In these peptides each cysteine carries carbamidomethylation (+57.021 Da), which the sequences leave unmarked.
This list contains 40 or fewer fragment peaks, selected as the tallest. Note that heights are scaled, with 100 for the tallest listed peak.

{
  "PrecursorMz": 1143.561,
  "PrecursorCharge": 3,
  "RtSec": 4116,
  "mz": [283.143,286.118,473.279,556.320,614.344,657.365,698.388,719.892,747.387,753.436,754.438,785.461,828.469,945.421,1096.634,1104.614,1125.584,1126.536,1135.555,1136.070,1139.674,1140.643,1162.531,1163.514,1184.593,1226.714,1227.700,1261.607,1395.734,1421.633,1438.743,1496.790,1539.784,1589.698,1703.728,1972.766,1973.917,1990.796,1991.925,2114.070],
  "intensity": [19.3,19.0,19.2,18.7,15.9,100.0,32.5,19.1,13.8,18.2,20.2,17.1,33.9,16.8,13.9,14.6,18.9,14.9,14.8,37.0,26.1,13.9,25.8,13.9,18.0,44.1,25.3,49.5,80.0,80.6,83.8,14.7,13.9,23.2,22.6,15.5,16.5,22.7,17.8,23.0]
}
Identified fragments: internal PAN at 283.143, y5 at 473.279, y7 at 657.365, y14++ at 719.892, y8 at 828.469, b16++ at 945.421, y11 at 1139.674, b10 at 1162.531, y12 at 1226.714, b11 at 1261.607, b12 at 1421.633, y14 at 1438.743, y15 at 1539.784, b14 at 1589.698, b15 at 1703.728
Peptide matches:
1. AFQYVETHGEVCPANWTPDSPTIK[Carbamyl]PSPAASK (prob. 0.35)
Measured neutral mass: 3427.661 Da

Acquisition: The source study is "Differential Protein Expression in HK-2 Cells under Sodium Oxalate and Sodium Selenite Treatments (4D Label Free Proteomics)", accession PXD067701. Sample origin: Homo sapiens. The sample: strain: HK-2; material: cells. The protease here was trypsin. The instrument was Q Exactive, and the fragmentation method was HCD.